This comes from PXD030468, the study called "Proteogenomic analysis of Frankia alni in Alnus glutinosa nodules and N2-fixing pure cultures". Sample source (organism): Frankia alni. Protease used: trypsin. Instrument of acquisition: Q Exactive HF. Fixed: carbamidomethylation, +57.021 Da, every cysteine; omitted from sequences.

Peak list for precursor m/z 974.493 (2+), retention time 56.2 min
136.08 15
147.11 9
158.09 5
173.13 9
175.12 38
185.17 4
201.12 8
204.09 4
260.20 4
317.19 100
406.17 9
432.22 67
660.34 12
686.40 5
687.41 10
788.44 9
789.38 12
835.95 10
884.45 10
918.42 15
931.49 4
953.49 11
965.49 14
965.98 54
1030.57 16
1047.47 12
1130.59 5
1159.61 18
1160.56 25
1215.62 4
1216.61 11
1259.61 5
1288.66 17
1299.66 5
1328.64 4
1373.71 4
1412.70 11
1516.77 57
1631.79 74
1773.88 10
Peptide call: YNQLLRIEEELDDAAR, 0.99
Modified residues: none
Chemical formula: C83H134N24O30
Explained intensity: 85%
Cleavages seen: 10 of 15
From protein: Enolase (eno, Q0RCG8)
Residues: 398-413
Labelled peaks: 175.12 = y1 | 317.19 = y3 | 432.22 = y4 | 660.34 = y6 | 789.38 = y7 | 918.42 = y8 | 1047.47 = y9 | 1160.56 = y10 | 835.95 = y14(2+) | 406.17 = b3 | 788.44 = b6 | 1030.57 = b8 | 1159.61 = b9 | 1288.66 = b10 | 1516.77 = b12 | 1631.79 = b13 | 1773.88 = b15 | 158.09 = y1-NH3 | 1412.70 = y12-NH3 | 884.45 = y15-NH3(2+) | 965.49 = prec-H2O(2+) | 965.98 = prec-NH3(2+) | 136.08 = imm(Y)